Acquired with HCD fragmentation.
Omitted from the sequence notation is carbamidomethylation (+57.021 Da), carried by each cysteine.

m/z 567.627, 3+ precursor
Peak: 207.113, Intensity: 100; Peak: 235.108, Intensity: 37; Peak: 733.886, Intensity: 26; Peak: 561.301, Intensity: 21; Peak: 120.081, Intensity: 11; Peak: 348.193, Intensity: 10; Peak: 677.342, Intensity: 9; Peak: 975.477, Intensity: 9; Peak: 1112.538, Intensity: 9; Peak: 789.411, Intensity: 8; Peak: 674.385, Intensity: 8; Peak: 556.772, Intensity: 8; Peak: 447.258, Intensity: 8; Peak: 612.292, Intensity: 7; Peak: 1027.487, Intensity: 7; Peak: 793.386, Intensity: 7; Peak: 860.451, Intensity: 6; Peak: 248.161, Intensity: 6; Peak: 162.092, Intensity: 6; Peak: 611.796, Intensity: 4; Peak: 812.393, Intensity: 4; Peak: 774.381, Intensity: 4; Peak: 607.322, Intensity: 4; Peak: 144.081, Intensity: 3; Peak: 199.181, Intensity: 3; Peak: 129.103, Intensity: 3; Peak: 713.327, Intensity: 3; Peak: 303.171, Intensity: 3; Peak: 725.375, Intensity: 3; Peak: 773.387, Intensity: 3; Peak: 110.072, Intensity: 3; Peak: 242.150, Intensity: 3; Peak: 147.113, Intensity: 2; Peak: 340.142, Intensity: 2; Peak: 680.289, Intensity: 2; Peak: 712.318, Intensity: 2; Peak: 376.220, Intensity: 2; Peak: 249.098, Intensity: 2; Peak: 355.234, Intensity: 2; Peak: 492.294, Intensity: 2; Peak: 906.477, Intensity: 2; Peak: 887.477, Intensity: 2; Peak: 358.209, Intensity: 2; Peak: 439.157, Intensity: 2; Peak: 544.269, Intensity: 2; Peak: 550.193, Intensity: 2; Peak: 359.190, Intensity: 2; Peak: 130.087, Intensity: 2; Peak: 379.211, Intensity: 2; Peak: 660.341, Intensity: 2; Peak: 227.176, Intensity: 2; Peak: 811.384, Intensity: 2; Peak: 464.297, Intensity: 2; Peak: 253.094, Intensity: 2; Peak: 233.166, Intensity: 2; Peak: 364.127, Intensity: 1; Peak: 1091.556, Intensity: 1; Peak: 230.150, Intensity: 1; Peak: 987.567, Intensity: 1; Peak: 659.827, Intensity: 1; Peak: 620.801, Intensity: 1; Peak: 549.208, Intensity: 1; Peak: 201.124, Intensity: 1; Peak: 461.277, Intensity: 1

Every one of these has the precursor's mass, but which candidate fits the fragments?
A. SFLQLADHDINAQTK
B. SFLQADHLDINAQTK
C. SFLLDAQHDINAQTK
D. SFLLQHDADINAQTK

Selected: D, SFLLQHDADINAQTK.

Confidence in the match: 99%
Annotated peaks: y1 (147.113), y2 (248.161), y3 (376.220), y4 (447.258), y5 (561.301), y6 (674.385), y7 (789.411), y8 (860.451), y9 (975.477), y10 (1112.538), y10(2+) (556.772), y11(2+) (620.801), y12(2+) (677.342), y13(2+) (733.886), b2 (235.108), b3 (348.193), b4 (461.277), b9 (1027.487), y1-H2O (129.103), y1-NH3 (130.087), y2-H2O (230.150), y3-H2O (358.209), y3-NH3 (359.190), y5-NH3 (544.269), y11-H2O(2+) (611.796), y11-NH3(2+) (612.292), y13-NH3(2+) (725.375), a2 (207.113), internal LL-CO (199.181), internal LL (227.176), internal LQ (242.150), internal HD (253.094), internal LLQ (355.234), internal LQH (379.211), internal HDAD (439.157), internal LLQH (492.294), immonium H (110.072), immonium F (120.081)